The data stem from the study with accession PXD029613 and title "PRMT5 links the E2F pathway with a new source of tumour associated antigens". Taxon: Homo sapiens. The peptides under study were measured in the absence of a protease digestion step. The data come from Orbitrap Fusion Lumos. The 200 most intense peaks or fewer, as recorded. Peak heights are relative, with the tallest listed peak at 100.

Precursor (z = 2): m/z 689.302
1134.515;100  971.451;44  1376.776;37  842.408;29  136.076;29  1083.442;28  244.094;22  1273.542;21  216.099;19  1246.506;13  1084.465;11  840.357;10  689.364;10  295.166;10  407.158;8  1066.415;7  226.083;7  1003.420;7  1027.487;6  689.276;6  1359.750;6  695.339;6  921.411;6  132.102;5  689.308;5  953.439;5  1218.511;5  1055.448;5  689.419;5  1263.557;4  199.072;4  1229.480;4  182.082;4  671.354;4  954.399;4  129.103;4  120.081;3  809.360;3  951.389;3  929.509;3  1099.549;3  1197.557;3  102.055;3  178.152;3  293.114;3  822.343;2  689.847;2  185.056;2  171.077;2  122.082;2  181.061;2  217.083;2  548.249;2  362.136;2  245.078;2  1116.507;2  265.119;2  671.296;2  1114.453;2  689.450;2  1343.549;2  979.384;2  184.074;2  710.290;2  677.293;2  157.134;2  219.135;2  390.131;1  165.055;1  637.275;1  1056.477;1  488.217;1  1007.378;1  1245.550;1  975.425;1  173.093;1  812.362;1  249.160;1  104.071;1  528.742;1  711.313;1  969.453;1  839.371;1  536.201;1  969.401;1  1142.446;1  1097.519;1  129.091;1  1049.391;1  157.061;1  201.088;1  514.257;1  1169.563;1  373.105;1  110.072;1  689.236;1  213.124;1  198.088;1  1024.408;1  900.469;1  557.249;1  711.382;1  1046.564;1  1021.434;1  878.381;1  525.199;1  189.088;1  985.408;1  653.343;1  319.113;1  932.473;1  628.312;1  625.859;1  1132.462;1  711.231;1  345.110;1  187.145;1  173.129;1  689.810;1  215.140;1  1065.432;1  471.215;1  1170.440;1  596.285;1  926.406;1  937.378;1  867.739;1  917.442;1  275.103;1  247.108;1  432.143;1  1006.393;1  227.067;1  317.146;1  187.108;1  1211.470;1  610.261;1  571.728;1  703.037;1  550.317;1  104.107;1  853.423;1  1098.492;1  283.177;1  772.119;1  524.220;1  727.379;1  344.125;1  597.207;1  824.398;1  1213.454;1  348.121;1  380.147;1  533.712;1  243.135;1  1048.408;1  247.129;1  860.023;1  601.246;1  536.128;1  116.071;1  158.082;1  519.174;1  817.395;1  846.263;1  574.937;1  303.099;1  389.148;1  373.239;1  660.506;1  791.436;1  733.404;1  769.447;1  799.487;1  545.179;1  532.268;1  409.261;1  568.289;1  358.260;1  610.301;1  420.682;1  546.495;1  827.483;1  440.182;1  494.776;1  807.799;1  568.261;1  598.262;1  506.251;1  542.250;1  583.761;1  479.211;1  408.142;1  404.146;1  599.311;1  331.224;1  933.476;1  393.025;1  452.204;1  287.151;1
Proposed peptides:
1) NEYEFRDEYL 99%
Molecular formula: C62H84N14O22 | Share of listed intensity explained: 59% | Backbone bonds with an ion: 9 of 9 | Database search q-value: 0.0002 | Observed mass: 1376.589 Da
Ion assignments:
102.055 → imm(E)
120.081 → imm(F)
132.102 → y(1)
136.076 → imm(Y)
216.099 → a(2)
217.083 → int. DE-CO
226.083 → b(2)-H2O
227.067 → b(2)-NH3
244.094 → b(2)
245.078 → int. DE
265.119 → int. EY-CO
275.103 → int. EY-H2O
293.114 → int. EY
295.166 → y(2)
389.148 → b(3)-H2O
390.131 → b(3)-NH3
407.158 → b(3)
408.142 → int. DEY
440.182 → int. YEF
519.174 → b(4)-NH3
533.712 → b(8)-NH3^2+
536.201 → b(4)
548.249 → int. EFRD
596.285 → int. YEFR
689.308 → precursor^2+
695.339 → y(5)
822.343 → b(6)-NH3
824.398 → y(6)-H2O
839.371 → b(6)
842.408 → y(6)
926.406 → a(7)
937.378 → b(7)-NH3
953.439 → y(7)-H2O
954.399 → b(7)
971.451 → y(7)
1055.448 → a(8)
1065.432 → b(8)-H2O
1066.415 → b(8)-NH3
1083.442 → b(8)
1116.507 → y(8)-H2O
1134.515 → y(8)
1218.511 → a(9)
1229.480 → b(9)-NH3
1245.550 → y(9)-H2O
1246.506 → b(9)
1263.557 → y(9)